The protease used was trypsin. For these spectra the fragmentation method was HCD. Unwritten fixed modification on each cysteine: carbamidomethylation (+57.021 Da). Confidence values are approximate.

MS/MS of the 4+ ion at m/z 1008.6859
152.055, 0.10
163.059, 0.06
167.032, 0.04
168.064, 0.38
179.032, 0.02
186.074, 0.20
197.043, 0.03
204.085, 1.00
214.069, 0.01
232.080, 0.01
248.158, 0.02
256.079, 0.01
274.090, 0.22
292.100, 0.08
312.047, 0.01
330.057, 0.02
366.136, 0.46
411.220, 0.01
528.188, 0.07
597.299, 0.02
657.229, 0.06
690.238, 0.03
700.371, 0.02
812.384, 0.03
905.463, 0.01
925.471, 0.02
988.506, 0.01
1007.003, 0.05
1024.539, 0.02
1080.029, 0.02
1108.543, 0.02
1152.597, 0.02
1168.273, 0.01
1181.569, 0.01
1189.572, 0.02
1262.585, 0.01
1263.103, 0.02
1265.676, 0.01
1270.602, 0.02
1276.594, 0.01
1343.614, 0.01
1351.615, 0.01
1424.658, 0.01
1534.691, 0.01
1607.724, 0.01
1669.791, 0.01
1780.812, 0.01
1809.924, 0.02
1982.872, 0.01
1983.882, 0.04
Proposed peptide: LN[+2221.7878]DTTLQVLNTWYTK - very likely
Modified residues: an N-glycan of composition HexNAc4Hex6Fuc1NeuAc1 on N2
Formula: C167H267N25O88
Calculated monoisotopic mass: 4030.7186 Da
Measured neutral mass: 4030.714 Da
Order not shown by the fragments: L1-T5, N10-T11, T14-K15
Annotation: HexNAc 204.085, HexHexNAc 366.136, HexNAc-2H2O 168.064, NeuAc-H2O 274.090, HexNAc-H2O 186.074, NeuAc 292.100, Hex2HexNAc 528.188, HexHexNAcNeuAc 657.229, Y1++ 1007.003, y6+ 812.384, Y3++ 1189.572, y8+ 1024.539, Y2++ 1108.543, Y1+Fuc++ 1080.029, y4+ 597.299, y9+ 1152.597, y7+ 925.471, Y0+ 1809.924, y2+ 248.158, Y4++ 1270.602, y3+ 411.220, Y5++ 1351.615, y10+ 1265.676, Y0++ 905.463, Y2+Fuc++ 1181.569